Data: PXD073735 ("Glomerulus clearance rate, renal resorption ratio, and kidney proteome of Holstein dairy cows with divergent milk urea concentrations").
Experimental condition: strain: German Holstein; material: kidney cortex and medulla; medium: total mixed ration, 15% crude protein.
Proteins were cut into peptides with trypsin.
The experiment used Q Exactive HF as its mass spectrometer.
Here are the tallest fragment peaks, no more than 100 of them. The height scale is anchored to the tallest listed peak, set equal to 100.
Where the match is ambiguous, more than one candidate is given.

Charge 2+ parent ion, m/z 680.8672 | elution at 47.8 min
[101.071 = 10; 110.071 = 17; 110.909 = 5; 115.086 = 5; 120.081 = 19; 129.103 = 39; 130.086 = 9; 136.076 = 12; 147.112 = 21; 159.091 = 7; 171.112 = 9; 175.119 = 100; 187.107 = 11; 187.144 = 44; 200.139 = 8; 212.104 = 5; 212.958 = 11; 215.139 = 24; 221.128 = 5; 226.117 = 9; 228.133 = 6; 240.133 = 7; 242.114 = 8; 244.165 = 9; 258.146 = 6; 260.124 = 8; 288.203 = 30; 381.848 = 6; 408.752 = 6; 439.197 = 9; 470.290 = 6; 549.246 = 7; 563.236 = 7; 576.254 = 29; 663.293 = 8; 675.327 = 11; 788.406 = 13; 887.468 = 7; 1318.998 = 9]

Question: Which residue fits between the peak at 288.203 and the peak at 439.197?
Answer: Gap 150.994: cysteine (C) with trioxidation, residue mass 150.994.

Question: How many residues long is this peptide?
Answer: 12 residues in total.

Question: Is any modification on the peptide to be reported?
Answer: Reportable modification: yes; trioxidation on C10.

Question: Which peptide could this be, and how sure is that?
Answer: TITSAVLVHC[Trioxidation]LR
Assignment confidence: 90%

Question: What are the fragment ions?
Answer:
y(1) 175.119
y(2) 288.203
y(3) 439.197
y(4) 576.254
y(5) 675.327
y(6) 788.406
y(7) 887.468
b(2) 215.139
a(2) 187.144
internal-AV 171.112
internal-SAV-H2O 240.133
internal-TSA-H2O 242.114
internal-SAV 258.146
internal-TSA 260.124
immonium H 110.071

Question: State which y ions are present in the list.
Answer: y1, y2, y3, y4, y5, y6 and y7.

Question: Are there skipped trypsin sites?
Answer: None.

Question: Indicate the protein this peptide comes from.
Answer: Carboxylic ester hydrolase (BREH1, F6RL89), residues 276 to 287 (other genes whose proteins hold it: 1).

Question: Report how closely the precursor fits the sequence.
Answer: Against the calculated m/z of 680.8663, the error is +1.3 ppm.